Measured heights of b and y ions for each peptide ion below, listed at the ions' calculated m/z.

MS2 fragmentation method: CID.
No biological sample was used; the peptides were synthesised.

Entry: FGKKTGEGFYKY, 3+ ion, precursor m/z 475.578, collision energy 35
167.100 : 1% b3 2+
182.081 : 28% y1
205.097 : 6% b2
231.147 : 1% b4 2+
237.123 : 1% y3 2+
281.671 : 1% b5 2+
310.176 : 9% y2
310.182 : 9% b6 2+
310.658 : 9% y4 2+
333.192 : 3% b3
339.168 : 1% y5 2+
374.703 : 12% b7 2+
403.214 : 4% b8 2+
403.690 : 4% y6 2+
432.200 : 1% y7 2+
461.287 : 7% b4
473.239 : 1% y3
476.748 : 1% b9 2+
482.724 : 1% y8 2+
546.772 : 9% y9 2+
558.280 : 62% b10 2+
562.335 : 3% b5
610.819 : 13% y10 2+
619.356 : 2% b6
620.308 : 5% y4
622.327 : 100% b11 2+
639.330 : 57% y11 2+
677.329 : 14% y5
748.399 : 8% b7
805.420 : 4% b8
806.372 : 2% y6
863.393 : 1% y7
952.489 : 8% b9
964.441 : 1% y8
1092.536 : 1% y9
1115.552 : 13% b10

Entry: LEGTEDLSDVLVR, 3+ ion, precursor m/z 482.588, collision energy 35
137.597 : 1% y2 2+
175.119 : 10% y1
194.139 : 2% y3 2+
243.674 : 11% y4 2+
274.187 : 54% y2
300.155 : 2% b3
301.187 : 12% y5 2+
344.703 : 36% y6 2+
387.271 : 100% y3
401.203 : 8% b4
401.245 : 8% y7 2+
458.759 : 16% y8 2+
486.340 : 10% y4
523.280 : 3% y9 2+
530.246 : 53% b5
601.367 : 39% y5
602.314 : 9% y11 2+
645.273 : 12% b6
666.836 : 5% y12 2+
688.399 : 43% y6
758.357 : 3% b7
801.483 : 1% y7
845.389 : 2% b8
916.510 : 1% y8
960.416 : 6% b9
1045.552 : 1% y9
1059.484 : 3% b10
1172.568 : 1% b11

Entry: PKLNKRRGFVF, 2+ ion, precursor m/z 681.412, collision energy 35
226.155 : 11% b2
265.155 : 1% y2
291.192 : 1% b5 2+
313.176 : 3% y5 2+
339.239 : 13% b3
369.243 : 3% b6 2+
391.227 : 1% y6 2+
412.223 : 1% y3
447.293 : 19% b7 2+
453.282 : 7% b4
455.275 : 3% y7 2+
469.245 : 1% y4
475.804 : 10% b8 2+
512.296 : 7% y8 2+
549.338 : 26% b9 2+
568.838 : 25% y9 2+
581.377 : 26% b5
598.872 : 100% b10 2+
625.346 : 32% y5
632.885 : 17% y10 2+
737.478 : 10% b6
781.447 : 7% y6
893.579 : 4% b7
909.542 : 10% y7
950.601 : 1% b8
1023.585 : 5% y8
1097.669 : 1% b9
1136.669 : 3% y9
1264.764 : 1% y10

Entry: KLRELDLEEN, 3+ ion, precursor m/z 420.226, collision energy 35
133.061 : 10% y1
242.186 : 1% b2
262.103 : 3% y2
264.169 : 1% b4 2+
320.711 : 2% b5 2+
378.224 : 3% b6 2+
391.146 : 1% y3
434.766 : 9% b7 2+
499.287 : 57% b8 2+
504.230 : 1% y4
509.246 : 1% y8 2+
527.330 : 1% b4
563.809 : 100% b9 2+
619.257 : 1% y5
640.414 : 1% b5
755.441 : 1% b6
868.525 : 1% b7
997.568 : 1% b8

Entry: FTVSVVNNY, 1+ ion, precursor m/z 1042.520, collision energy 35
296.124 : 2% y2
348.192 : 6% b3
410.167 : 19% y3
435.224 : 7% b4
509.235 : 69% y4
534.292 : 41% b5
608.304 : 27% y5
633.361 : 52% b6
695.336 : 64% y6
747.404 : 46% b7
794.404 : 38% y7
861.446 : 100% b8
895.452 : 2% y8

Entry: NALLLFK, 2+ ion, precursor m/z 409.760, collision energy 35
260.678 : 1% y4 2+
299.171 : 32% b3
317.220 : 1% y5 2+
407.265 : 1% y3
412.255 : 5% b4
520.349 : 61% y4
525.340 : 5% b5
633.433 : 100% y5
672.408 : 4% b6
704.471 : 10% y6

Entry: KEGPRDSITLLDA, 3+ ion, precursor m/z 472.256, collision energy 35
205.082 : 15% y2
258.145 : 1% b2
315.166 : 1% b3
318.166 : 3% y3
342.177 : 2% b6 2+
385.693 : 1% b7 2+
412.219 : 1% b4
431.250 : 1% y4
492.759 : 5% b9 2+
502.275 : 1% y9 2+
532.298 : 1% y5
549.301 : 21% b10 2+
568.320 : 1% b5
579.312 : 1% y11 2+
605.843 : 67% b11 2+
643.833 : 1% y12 2+
645.382 : 1% y6
663.357 : 100% b12 2+
683.347 : 1% b6
732.414 : 1% y7
770.379 : 1% b7
883.463 : 1% b8
984.511 : 1% b9

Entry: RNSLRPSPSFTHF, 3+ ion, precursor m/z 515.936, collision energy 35
152.076 : 1% y2 2+
166.086 : 8% y1
236.137 : 1% b4 2+
271.151 : 1% b2
276.134 : 1% y4 2+
303.145 : 15% y2
314.188 : 12% b5 2+
319.650 : 1% y5 2+
358.183 : 2% b3
368.177 : 6% y6 2+
404.193 : 3% y3
406.230 : 2% b7 2+
411.693 : 4% y7 2+
454.757 : 32% b8 2+
460.219 : 8% y8 2+
471.267 : 10% b4
498.273 : 39% b9 2+
538.270 : 4% y9 2+
551.261 : 3% y4
571.807 : 12% b10 2+
622.331 : 100% b11 2+
627.369 : 3% b5
638.293 : 4% y5
638.328 : 4% y11 2+
690.860 : 44% b12 2+
695.349 : 4% y12 2+
724.421 : 1% b6
735.346 : 5% y6
811.453 : 1% b7
822.378 : 1% y7
908.506 : 1% b8
919.431 : 4% y8
995.538 : 1% b9
1075.532 : 1% y9
1142.607 : 1% b10

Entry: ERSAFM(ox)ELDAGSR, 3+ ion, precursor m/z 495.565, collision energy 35
160.090 : 1% y3 2+
175.119 : 3% y1
187.095 : 2% b3 2+
195.608 : 2% y4 2+
222.614 : 1% b4 2+
253.122 : 2% y5 2+
262.151 : 5% y2
286.151 : 4% b2
296.148 : 1% b5 2+
309.664 : 8% y6 2+
319.172 : 36% y3
369.666 : 24% b6 2+
373.183 : 4% b3
374.185 : 4% y7 2+
390.210 : 38% y4
434.187 : 30% b7 2+
444.220 : 7% b4
447.703 : 13% y8 2+
490.729 : 2% b8 2+
505.237 : 100% y5
521.237 : 3% y9 2+
548.242 : 30% b9 2+
556.756 : 3% y10 2+
583.761 : 28% b10 2+
591.289 : 11% b5
600.272 : 5% y11 2+
612.272 : 9% b11 2+
618.321 : 17% y6
655.788 : 3% b12 2+
678.322 : 4% y12 2+
738.324 : 6% b6
747.363 : 20% y7
867.367 : 11% b7
894.399 : 1% y8
980.451 : 1% b8
1041.467 : 1% y9
1095.478 : 1% b9

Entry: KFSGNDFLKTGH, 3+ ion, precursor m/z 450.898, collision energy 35
156.077 : 4% y1
157.577 : 1% y3 2+
182.105 : 1% b3 2+
210.616 : 1% b4 2+
213.098 : 2% y2
221.624 : 1% y4 2+
276.171 : 2% b2
278.166 : 2% y5 2+
314.146 : 6% y3
325.151 : 1% b6 2+
351.700 : 20% y6 2+
363.203 : 1% b3
398.685 : 1% b7 2+
409.214 : 1% y7 2+
420.224 : 1% b4
442.241 : 13% y4
466.235 : 2% y8 2+
494.746 : 8% y9 2+
519.274 : 1% b9 2+
534.267 : 1% b5
538.262 : 44% y10 2+
555.325 : 13% y5
569.798 : 1% b10 2+
598.309 : 2% b11 2+
611.796 : 100% y11 2+
649.294 : 10% b6
702.393 : 4% y6
796.362 : 3% b7
817.420 : 1% y7
909.446 : 2% b8
931.463 : 1% y8
988.485 : 1% y9
1037.542 : 1% b9
1075.517 : 1% y10

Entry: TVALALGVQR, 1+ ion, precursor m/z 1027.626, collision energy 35
303.178 : 2% y2
385.245 : 27% b4
402.246 : 9% y3
456.282 : 33% b5
459.267 : 52% y4
569.366 : 15% b6
572.352 : 30% y5
626.387 : 100% b7
643.389 : 33% y6
725.456 : 61% b8
756.473 : 43% y7
827.510 : 30% y8
853.514 : 15% b9
926.578 : 14% y9

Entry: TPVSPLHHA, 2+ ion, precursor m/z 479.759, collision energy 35
199.108 : 15% b2
227.114 : 16% y2
239.132 : 1% y4 2+
287.658 : 24% y5 2+
298.176 : 31% b3
331.174 : 5% y6 2+
364.173 : 8% y3
380.709 : 30% y7 2+
385.208 : 30% b4
429.235 : 87% y8 2+
435.235 : 100% b8 2+
482.261 : 1% b5
574.310 : 66% y5
595.345 : 6% b6
661.342 : 79% y6
732.404 : 10% b7
760.410 : 31% y7
857.463 : 2% y8
869.463 : 3% b8